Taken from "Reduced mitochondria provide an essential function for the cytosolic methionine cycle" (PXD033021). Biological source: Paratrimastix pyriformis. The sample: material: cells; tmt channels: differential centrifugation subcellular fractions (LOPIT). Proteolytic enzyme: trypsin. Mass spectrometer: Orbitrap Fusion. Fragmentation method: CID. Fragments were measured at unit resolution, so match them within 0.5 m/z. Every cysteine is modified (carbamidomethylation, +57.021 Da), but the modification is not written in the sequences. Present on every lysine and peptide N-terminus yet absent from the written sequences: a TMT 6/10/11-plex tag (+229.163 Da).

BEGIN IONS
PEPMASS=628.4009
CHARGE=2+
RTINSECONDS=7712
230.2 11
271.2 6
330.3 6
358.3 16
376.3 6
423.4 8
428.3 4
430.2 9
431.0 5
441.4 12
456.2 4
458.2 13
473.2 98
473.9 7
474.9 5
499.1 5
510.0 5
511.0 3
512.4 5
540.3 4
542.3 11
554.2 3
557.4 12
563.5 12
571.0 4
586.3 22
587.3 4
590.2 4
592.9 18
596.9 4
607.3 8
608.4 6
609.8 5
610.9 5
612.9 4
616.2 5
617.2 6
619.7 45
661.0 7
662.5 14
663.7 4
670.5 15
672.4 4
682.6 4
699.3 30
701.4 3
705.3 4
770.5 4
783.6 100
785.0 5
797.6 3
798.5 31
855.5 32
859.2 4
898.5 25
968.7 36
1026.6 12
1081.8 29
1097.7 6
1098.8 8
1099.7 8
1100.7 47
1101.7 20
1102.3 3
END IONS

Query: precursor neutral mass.
1254.787 Da, the result of (m/z minus 1.00728) times 2.

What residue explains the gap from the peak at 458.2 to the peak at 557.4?
They sit 99.2 apart, and that matches valine (V) (residue mass 99.1).

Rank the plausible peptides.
{"QDILVGLLR": "very strong, 99%"}

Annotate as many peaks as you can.
271.2 [y2-NH3] | 330.3 [a1] | 358.3 [b1] | 456.2 [b2-NH3] | 458.2 [y4] | 473.2 [b2] | 540.3 [y5-NH3] | 557.4 [y5] | 586.3 [b3] | 587.3 [b3 isotope] | 619.7 [p-H2O++] | 670.5 [y6] | 699.3 [b4] | 770.5 [a5] | 783.6 [y7] | 798.5 [b5] | 855.5 [b6] | 898.5 [y8] | 968.7 [b7] | 1081.8 [b8]

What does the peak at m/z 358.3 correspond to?
m/z 358.3 corresponds to b1, i.e. the first residue (Q), charge 1+.

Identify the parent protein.
Elongator complex protein 3 (PAPYR_5093, A0ABQ8UII1), residues 418 to 426.